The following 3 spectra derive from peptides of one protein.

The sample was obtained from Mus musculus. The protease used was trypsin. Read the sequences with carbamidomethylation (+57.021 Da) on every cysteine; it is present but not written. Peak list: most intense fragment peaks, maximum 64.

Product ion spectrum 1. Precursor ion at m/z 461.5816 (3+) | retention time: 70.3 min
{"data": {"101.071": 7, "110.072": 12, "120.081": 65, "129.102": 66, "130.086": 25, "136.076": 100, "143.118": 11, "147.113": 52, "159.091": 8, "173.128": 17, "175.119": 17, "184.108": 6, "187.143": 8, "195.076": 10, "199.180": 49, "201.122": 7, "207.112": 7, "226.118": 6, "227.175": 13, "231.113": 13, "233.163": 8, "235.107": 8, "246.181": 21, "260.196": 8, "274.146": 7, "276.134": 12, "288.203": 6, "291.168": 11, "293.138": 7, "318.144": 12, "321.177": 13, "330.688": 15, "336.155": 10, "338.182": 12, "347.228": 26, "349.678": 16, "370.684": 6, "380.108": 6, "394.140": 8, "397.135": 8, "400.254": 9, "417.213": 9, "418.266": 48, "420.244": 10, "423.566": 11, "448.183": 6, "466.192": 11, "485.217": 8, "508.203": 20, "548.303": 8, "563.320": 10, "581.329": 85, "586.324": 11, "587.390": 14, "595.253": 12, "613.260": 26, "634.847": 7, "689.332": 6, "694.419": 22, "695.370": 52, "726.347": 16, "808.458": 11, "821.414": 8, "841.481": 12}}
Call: NPSDKFIYATVK [99%]
Ions assigned: imm. F at 120.081, y1-H2O at 129.102, y1-NH3 at 130.086, imm. Y at 136.076, y1 at 147.113, a2 at 184.108, b2-NH3 at 195.076, y4-NH3++ at 201.122, YA-CO internal at 207.112, YA internal at 235.107, y2 at 246.181, y5++ at 291.168, YAT-H2O internal at 318.144, YAT internal at 336.155, y3 at 347.228, b4-NH3 at 397.135, y4-H2O at 400.254, y4 at 418.266, y11+++ at 423.566, y5-H2O at 563.320, y5 at 581.329, y10++ at 586.324, y11++ at 634.847, b6 at 689.332, y6 at 694.419, y7 at 841.481
Probably mixed in: IIFQVSSK/2 at m/z 461.27, with b2 at 227.175, y3 at 321.177, y4 at 420.244, y5 at 548.303, y6 at 695.370, y7 at 808.458

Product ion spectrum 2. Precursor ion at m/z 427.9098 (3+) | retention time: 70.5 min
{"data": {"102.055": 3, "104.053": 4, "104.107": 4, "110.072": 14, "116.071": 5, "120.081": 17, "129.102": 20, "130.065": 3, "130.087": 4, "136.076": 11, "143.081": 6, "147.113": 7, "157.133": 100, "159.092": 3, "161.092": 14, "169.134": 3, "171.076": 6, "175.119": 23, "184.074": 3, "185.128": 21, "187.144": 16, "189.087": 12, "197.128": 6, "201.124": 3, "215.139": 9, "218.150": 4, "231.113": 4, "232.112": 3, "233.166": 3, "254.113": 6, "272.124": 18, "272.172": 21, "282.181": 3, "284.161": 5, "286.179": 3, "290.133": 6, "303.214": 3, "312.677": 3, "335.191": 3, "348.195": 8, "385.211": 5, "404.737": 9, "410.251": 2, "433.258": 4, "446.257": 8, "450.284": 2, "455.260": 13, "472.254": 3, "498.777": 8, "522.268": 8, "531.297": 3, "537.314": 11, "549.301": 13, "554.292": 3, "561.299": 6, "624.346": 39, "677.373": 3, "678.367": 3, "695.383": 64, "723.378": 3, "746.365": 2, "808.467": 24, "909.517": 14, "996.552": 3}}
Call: AITSTLASSFKR [99%]
Ions assigned: imm. F at 120.081, a2 at 157.133, TS-CO internal at 161.092, TS-H2O internal at 171.076, y1 at 175.119, b2 at 185.128, IT-CO internal at 187.144, TS internal at 189.087, IT-H2O internal at 197.128, IT internal at 215.139, TST-H2O internal at 272.124, b3 at 286.179, TST internal at 290.133, y2 at 303.214, y5++ at 312.677, y6++ at 348.195, y7++ at 404.737, y3-NH3 at 433.258, y8-H2O++ at 446.257, y3 at 450.284, y8++ at 455.260, y9++ at 498.777, y4 at 537.314, y10++ at 549.301, y5 at 624.346, y6-H2O at 677.373, y6 at 695.383, y7 at 808.467, y8 at 909.517, y9 at 996.552

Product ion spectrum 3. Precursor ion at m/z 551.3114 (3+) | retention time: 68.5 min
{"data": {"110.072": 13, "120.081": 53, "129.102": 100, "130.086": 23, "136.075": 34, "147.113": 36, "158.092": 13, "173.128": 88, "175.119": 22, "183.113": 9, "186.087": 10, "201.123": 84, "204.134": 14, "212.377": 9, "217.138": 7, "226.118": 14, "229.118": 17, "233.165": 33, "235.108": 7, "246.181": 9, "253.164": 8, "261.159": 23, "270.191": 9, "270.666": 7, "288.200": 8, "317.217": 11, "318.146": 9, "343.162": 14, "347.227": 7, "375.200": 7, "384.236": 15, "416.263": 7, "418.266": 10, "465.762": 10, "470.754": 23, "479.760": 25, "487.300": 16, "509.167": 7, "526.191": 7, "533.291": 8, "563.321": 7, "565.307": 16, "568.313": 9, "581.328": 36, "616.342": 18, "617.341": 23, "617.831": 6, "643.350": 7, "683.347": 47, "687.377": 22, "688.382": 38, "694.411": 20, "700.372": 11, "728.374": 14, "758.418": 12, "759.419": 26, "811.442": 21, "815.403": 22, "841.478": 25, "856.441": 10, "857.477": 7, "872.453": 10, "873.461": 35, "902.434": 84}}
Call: LRNPSDKFIYATVK [99%]
Ions assigned: imm. F at 120.081, y1-H2O at 129.102, y1-NH3 at 130.086, imm. Y at 136.075, y1 at 147.113, y4-NH3++ at 201.123, y2 at 246.181, b2-NH3 at 253.164, b2 at 270.191, y3 at 347.227, b3 at 384.236, y4 at 418.266, b8-H2O++ at 470.754, b8++ at 479.760, y5-H2O at 563.321, b5 at 568.313, y5 at 581.328, b10++ at 617.831, b6 at 683.347, y6 at 694.411, b7 at 811.442, y7 at 841.478
Probably mixed in: DLNAAEALQR/2 at m/z 550.79, with y1 at 175.119, b2 at 229.118, b3 at 343.162, y3 at 416.263, y4 at 487.300, y5 at 616.342, y6 at 687.377, y7 at 758.418, y8 at 872.453

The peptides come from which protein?
Glutamate receptor ionotropic, NMDA 1 (Grin1, P35438).

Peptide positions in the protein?
LRNPSDKFIYATVK (672-685), NPSDKFIYATVK (674-685), AITSTLASSFKR (882-893).

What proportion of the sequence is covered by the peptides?
Residues covered: 26; residues in the protein: 938; coverage: 3%.